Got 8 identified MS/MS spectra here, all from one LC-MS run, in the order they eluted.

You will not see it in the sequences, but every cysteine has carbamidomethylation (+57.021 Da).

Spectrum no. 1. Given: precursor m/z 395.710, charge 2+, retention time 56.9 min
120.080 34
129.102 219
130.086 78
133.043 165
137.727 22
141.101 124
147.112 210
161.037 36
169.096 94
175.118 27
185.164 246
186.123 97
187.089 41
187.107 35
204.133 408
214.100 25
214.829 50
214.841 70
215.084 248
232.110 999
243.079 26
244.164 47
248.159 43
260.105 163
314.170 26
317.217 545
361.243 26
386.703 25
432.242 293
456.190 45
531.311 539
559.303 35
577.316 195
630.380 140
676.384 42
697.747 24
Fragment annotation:
147.112 → y1
204.133 → y2
317.217 → y3
432.242 → y4
531.311 → y5
630.380 → y6
260.105 → b2
129.102 → y1-H2O
130.086 → y1-NH3
186.123 → y2-H2O
187.107 → y2-NH3
456.190 → b4-H2O
133.043 → a1
232.110 → a2
386.703 → p-H2O++
314.170 → internal VVD
Likeliest peptide: CVVDLGK
Estimated confidence: 99%
Also possible: none close
Bonds covered: 6 of 6; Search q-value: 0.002; Protein: Golgi apparatus protein 1 (GLG1, A0A2B4RWU0); Residues: 785-791; Stretches of unproven order: none

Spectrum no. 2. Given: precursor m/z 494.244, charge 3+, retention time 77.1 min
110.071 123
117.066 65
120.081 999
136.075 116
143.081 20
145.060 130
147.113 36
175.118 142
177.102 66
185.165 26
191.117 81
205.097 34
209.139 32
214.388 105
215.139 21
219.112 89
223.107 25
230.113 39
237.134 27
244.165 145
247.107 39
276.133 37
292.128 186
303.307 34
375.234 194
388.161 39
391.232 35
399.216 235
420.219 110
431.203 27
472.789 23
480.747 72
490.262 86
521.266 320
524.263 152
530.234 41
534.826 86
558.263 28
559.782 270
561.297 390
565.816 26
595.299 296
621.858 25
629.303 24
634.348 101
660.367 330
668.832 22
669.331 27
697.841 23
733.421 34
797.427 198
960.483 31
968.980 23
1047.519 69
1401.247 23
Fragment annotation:
175.118 → y1
375.234 → y3
490.262 → y4
561.297 → y5
660.367 → y6
797.427 → y7
399.216 → y7++
960.483 → y8
480.747 → y8++
1047.519 → y9
524.263 → y9++
559.782 → y10++
595.299 → y11++
668.832 → y12++
145.060 → b2
292.128 → b3
117.066 → a2
143.081 → internal AA
177.102 → internal GF-CO
191.117 → internal FA-CO
205.097 → internal GF
209.139 → internal HV-CO
219.112 → internal FA
230.113 → internal AAS
237.134 → internal HV
276.133 → internal GFA
388.161 → internal SYH
110.071 → H immonium
120.081 → F immonium
136.075 → Y immonium
669.331 → y12++ M+1
Likeliest peptide: SGFAASYHVADSIR
Estimated confidence: 99%
Also possible: none close
Bonds covered: 11 of 13; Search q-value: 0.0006; Protein: Deleted in malignant brain tumors 1 protein (Dmbt1, A0A2B4RL55); Residues: 413-426; Stretches of unproven order: S1-G2, S12-I13

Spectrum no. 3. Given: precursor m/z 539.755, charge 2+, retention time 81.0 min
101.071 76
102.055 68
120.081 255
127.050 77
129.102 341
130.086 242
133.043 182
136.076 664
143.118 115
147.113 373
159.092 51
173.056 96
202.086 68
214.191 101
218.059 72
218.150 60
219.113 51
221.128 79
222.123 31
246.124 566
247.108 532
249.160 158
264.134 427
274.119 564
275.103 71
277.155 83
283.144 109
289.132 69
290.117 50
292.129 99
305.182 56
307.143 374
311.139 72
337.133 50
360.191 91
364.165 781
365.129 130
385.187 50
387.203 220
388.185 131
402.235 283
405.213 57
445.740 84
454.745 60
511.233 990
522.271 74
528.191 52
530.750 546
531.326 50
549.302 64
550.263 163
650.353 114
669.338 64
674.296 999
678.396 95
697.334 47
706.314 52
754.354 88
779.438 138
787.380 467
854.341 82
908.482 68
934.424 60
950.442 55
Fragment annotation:
147.113 → y1
307.143 → y2
364.165 → y3
511.233 → y4
674.296 → y5
787.380 → y6
950.442 → y7
292.129 → b2
405.213 → b3
129.102 → y1-H2O
130.086 → y1-NH3
289.132 → y2-H2O
290.117 → y2-NH3
274.119 → b2-H2O
275.103 → b2-NH3
387.203 → b3-H2O
388.185 → b3-NH3
550.263 → b4-H2O
697.334 → b5-H2O
754.354 → b6-H2O
101.071 → a1
264.134 → a2
530.750 → p-H2O++
218.059 → internal GC
249.160 → internal YI-CO
277.155 → internal YI
283.144 → internal YF-CO
311.139 → internal YF
365.129 → internal FGC
528.191 → internal YFGC
120.081 → F immonium
133.043 → C(cam) immonium
136.076 → Y immonium
Likeliest peptide: QYIYFGCK
Estimated confidence: 99%
Also possible: none close
Bonds covered: 7 of 7; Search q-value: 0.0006; Protein: Contactin-associated protein-like 2 (Cntnap2, A0A2B4SVV2); Residues: 521-528; Stretches of unproven order: none

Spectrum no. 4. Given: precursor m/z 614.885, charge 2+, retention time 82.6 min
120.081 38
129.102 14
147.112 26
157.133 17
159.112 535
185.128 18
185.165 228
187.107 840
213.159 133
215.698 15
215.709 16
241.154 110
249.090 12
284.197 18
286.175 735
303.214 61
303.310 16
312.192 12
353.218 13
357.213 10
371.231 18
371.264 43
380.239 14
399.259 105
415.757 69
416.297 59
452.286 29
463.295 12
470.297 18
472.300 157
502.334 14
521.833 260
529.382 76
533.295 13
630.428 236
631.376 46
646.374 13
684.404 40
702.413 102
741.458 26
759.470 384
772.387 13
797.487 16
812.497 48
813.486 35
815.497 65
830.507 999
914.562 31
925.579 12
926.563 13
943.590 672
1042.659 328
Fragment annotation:
147.112 → y1
303.214 → y2
416.297 → y3
529.382 → y4
630.428 → y5
759.470 → y6
380.239 → y6++
830.507 → y7
415.757 → y7++
943.590 → y8
472.300 → y8++
1042.659 → y9
521.833 → y9++
187.107 → b2
286.175 → b3
399.259 → b4
470.297 → b5
129.102 → y1-H2O
741.458 → y6-H2O
371.231 → y6-H2O++
812.497 → y7-H2O
925.579 → y8-H2O
463.295 → y8-H2O++
452.286 → b5-H2O
159.112 → a2
371.264 → a4
157.133 → internal IA-CO
185.128 → internal IA
185.165 → internal VI-CO
213.159 → internal VI
284.197 → internal VIA
Likeliest peptide: SVVIAETIIRK
Estimated confidence: 99%
Also possible: none close
Bonds covered: 9 of 10; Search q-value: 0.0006; Stretches of unproven order: S1-V2

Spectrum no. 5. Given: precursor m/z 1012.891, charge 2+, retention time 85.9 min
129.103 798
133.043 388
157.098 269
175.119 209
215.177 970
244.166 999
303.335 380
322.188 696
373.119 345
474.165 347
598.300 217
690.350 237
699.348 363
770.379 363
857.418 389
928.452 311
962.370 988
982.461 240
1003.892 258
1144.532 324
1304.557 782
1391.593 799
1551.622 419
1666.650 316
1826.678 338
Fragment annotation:
175.119 → y1
322.188 → y2
598.300 → y4
699.348 → y5
770.379 → y6
857.418 → y7
928.452 → y8
1144.532 → y10
1304.557 → y11
1391.593 → y12
1551.622 → y13
1666.650 → y14
1826.678 → y15
962.370 → y16++
474.165 → b4
1003.892 → p-H2O++
373.119 → internal PCD
133.043 → C(cam) immonium
Likeliest peptide: TPCDCSCDTASATFEFR
Estimated confidence: 99%
Also possible: none close
Bonds covered: 14 of 16; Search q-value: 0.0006; Protein: Uncharacterized protein (AWC38_SpisGene18357, A0A2B4RG31); Residues: 59-75; Stretches of unproven order: D8-T9, F14-E15

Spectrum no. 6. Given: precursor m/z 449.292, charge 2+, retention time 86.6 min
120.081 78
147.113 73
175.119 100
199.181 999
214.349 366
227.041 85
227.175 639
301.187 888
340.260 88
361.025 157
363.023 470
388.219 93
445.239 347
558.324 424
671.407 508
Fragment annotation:
147.113 → y1
301.187 → y3
388.219 → y4
445.239 → y5
558.324 → y6
671.407 → y7
227.175 → b2
340.260 → b3
199.181 → a2
Likeliest peptide: ILILGSPGK
Estimated confidence: 99%
Also possible: none close
Bonds covered: 6 of 8; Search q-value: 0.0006; Protein: Endoglucanase D (engD, A0A2B4SZJ2); Residues: 205-213; Stretches of unproven order: P7-G8

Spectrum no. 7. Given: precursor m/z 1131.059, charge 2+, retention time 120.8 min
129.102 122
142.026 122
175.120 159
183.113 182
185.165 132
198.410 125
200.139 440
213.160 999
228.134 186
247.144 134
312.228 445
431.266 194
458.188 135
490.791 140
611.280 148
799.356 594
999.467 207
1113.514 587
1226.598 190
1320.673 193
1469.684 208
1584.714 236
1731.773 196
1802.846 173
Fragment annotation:
175.120 → y1
611.280 → y5
799.356 → y7
999.467 → y9
1113.514 → y10
1226.598 → y11
1469.684 → y13
1584.714 → y14
1731.773 → y15
213.160 → b2
312.228 → b3
185.165 → a2
200.139 → internal IN-CO
228.134 → internal IN
247.144 → internal VF
431.266 → internal IVFA
Likeliest peptide: VIVFAFDDQINSLTSSFSDR
Estimated confidence: 99%
Also possible: none close
Bonds covered: 11 of 19; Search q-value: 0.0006; Protein: Matrilin-3 (MATN3, A0A2B4SV97); Residues: 71-90; Stretches of unproven order: V1-I2, F4-A5, D8-Q9, S12-L13, T14-S15, S16-D19

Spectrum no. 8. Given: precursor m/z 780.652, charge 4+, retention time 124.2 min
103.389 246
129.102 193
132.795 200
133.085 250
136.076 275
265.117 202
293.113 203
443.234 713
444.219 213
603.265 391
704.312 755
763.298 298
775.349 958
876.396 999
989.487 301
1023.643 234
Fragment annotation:
443.234 → y4
603.265 → y5
704.312 → y6
775.349 → y7
876.396 → y8
989.487 → y9
293.113 → b2
265.117 → a2
136.076 → Y immonium
Likeliest peptide: YETFQNAVDKPDGLAVLGVLITATCPGNR
Estimated confidence: 90%
Also possible: none close
Bonds covered: 7 of 28; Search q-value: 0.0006; Protein: carbonic anhydrase (CA2, C0IX24); Residues: 146-174; Stretches of unproven order: Y1-E2, T3-L20, P26-R29

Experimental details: Taxonomy: Stylophora pistillata. Conditions of this sample: material: skeleton (cleaned skeletal powder); treatment: BS3 cross-linking; extract: EDTA-soluble skeletal organic matrix. Enzyme used for proteolysis: trypsin. Spectra from Q Exactive HF.